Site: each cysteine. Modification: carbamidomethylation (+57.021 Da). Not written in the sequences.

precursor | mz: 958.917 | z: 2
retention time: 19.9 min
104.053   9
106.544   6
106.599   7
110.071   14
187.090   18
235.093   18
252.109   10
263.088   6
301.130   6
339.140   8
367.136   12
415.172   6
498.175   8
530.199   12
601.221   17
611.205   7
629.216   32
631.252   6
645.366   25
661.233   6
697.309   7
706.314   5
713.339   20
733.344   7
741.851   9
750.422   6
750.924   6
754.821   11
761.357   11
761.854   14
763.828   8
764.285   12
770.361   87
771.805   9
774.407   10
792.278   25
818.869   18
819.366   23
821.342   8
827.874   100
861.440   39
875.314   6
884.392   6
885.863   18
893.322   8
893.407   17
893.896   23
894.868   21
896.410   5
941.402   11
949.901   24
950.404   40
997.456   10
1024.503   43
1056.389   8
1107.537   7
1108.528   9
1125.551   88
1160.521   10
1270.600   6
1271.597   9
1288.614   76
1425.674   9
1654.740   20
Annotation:
104.053,immonium M
110.071,immonium H
235.093,a(2)
252.109,internal GGH
263.088,b(2)
301.130,internal HY
367.136,internal N[Deamidated]GGH
415.172,internal GGHY
601.221,a(6)
611.205,b(6)-H2O
629.216,b(6)
645.366,y(5)
713.339,y(11)²⁺
733.344,y(12)-NH3²⁺
741.851,y(12)²⁺
761.357,y(13)-H2O²⁺
761.854,y(13)-NH3²⁺
764.285,a(7)
770.361,y(13)²⁺
771.805,b(13)²⁺
774.407,y(6)
792.278,b(7)
818.869,y(14)-H2O²⁺
819.366,y(14)-NH3²⁺
821.342,b(14)²⁺
827.874,y(14)²⁺
861.440,y(7)
875.314,b(8)-H2O
884.392,y(15)-H2O²⁺
885.863,b(15)²⁺
893.322,b(8)
949.901,prec-H2O²⁺
950.404,prec-NH3²⁺
1024.503,y(8)
1056.389,b(9)
1107.537,y(9)-H2O
1108.528,y(9)-NH3
1125.551,y(9)
1270.600,y(10)-H2O
1271.597,y(10)-NH3
1288.614,y(10)
1425.674,y(11)
1654.740,y(14)
Match: MMN[Deamidated]GGHYTYSENRVEK, firm
Intensity explained: 82% | Bond coverage: 13 of 15 | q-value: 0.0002 | Precursor neutral mass: 1915.819 Da | Order not fixed by the main ion series: N12-R13

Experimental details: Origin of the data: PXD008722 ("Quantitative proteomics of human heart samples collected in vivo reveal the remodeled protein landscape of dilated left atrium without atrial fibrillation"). Taxonomy: Homo sapiens. Conditions of this sample: material: right atrium biopsy; clinical group: mitral valve regurgitation; fraction: 11. Proteins were digested with trypsin. Acquired on Q Exactive with HCD.